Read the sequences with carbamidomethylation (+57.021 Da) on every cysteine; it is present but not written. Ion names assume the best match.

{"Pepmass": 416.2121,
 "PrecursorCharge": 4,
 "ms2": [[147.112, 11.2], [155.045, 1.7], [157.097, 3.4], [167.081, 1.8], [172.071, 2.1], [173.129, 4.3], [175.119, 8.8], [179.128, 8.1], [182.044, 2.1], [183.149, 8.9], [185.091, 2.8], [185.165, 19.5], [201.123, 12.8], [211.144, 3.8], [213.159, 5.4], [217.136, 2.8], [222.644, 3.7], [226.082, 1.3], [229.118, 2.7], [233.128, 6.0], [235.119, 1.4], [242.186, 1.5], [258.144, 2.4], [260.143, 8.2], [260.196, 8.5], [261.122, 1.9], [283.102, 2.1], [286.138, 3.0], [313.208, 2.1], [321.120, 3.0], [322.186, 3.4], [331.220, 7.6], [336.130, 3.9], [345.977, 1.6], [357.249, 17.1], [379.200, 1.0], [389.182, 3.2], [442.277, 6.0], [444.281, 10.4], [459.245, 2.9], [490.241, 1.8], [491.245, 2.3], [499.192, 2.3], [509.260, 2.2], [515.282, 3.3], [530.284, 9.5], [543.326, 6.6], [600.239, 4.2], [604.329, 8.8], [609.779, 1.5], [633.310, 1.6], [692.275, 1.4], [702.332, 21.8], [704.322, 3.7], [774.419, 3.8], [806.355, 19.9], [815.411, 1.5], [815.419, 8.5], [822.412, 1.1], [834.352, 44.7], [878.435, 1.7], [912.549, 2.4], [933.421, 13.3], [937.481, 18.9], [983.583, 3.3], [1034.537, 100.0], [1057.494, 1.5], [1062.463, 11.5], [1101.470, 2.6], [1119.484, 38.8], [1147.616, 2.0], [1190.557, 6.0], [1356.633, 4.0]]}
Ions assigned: {"147.112": "y1 +K", "260.196": "y2 +L", "357.249": "y3 +P", "179.128": "y3++", "444.281": "y4 +S", "222.644": "y4++", "336.130": "b3 +TN[Ammonia-loss]H", "499.192": "b4 +Y", "600.239": "b5 +T", "834.352": "b7 +PH", "933.421": "b8 +V", "1062.463": "b9 +E", "1119.484": "b10 +G", "609.779": "b11++ +V", "242.186": "y2-H2O", "182.044": "b2-NH3", "1101.470": "b10-H2O", "806.355": "a7", "286.138": "internal VEG"}
First choice: TN[Ammonia-loss]HYTPHVEGVSPLK - 70%

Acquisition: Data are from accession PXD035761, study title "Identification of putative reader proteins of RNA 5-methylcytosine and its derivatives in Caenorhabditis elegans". Origin (species): Caenorhabditis elegans. Conditions of this sample: material: whole worm lysate, RNA bait pulldown; time: gravid adult; medium: NGM plates with E. coli HB101. The protease used was trypsin. These spectra were measured on Q Exactive. Fragments with a clear isotope pattern were recalculated as singly charged ions.